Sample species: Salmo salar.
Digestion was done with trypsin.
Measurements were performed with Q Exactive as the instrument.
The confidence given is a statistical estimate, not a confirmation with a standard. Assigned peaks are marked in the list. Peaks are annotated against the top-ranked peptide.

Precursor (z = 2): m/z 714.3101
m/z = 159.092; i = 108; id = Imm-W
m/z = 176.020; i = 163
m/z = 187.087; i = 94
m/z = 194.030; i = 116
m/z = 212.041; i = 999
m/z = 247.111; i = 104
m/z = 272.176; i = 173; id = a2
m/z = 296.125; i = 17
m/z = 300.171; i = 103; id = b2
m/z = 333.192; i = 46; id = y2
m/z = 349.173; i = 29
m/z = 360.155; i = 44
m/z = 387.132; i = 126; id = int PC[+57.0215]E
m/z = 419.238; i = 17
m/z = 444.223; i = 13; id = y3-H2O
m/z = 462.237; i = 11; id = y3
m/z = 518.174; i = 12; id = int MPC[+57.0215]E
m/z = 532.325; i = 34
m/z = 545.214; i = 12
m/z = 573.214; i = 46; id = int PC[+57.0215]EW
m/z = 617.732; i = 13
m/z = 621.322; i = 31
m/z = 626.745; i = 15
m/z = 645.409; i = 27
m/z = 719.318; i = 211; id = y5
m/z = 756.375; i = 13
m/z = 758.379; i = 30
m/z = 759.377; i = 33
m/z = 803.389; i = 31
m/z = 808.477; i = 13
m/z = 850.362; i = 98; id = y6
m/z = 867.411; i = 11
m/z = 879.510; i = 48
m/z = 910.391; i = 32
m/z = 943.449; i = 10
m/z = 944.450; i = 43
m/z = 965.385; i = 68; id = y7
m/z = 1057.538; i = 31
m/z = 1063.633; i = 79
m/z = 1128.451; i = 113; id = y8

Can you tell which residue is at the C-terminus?
Lysine [K].

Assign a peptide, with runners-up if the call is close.
1. LWYDMPC[+57.0215]EWK	very strong

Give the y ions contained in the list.
y2, y3, y5, y6, y7 and y8.

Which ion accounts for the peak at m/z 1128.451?
It is y8 at m/z 1128.451: the last 8 residues (YDMPCEWK), charge 1+.